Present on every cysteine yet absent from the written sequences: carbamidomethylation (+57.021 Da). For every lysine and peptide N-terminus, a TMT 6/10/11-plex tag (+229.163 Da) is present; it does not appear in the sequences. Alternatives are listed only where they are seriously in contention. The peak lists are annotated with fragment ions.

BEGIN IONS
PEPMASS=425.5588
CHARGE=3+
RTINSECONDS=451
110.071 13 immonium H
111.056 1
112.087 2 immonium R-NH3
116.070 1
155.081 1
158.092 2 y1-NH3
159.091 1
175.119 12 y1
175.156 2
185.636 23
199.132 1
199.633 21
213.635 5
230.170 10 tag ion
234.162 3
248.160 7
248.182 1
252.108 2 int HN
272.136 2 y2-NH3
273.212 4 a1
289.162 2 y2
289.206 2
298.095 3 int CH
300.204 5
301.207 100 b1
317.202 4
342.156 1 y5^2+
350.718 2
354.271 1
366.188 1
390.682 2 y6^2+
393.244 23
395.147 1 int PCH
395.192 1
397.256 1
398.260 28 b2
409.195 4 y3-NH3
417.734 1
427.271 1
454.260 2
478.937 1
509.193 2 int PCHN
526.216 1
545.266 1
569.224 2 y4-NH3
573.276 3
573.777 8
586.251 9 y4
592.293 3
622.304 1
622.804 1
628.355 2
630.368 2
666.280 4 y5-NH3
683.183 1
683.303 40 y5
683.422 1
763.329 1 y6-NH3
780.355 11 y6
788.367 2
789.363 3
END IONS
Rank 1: APPPPCHNR, 99%
Theoretical neutral mass: 1273.6553 Da
Mass error: -0.5 ppm

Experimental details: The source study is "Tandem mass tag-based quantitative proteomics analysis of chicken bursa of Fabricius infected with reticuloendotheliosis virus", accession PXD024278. This one is from Gallus gallus. Recorded for this sample: strain: specific-pathogen-free chicken; material: bursa of Fabricius; fraction: 8. Digestion protease: trypsin. Spectra were recorded on Q Exactive Plus using HCD fragmentation.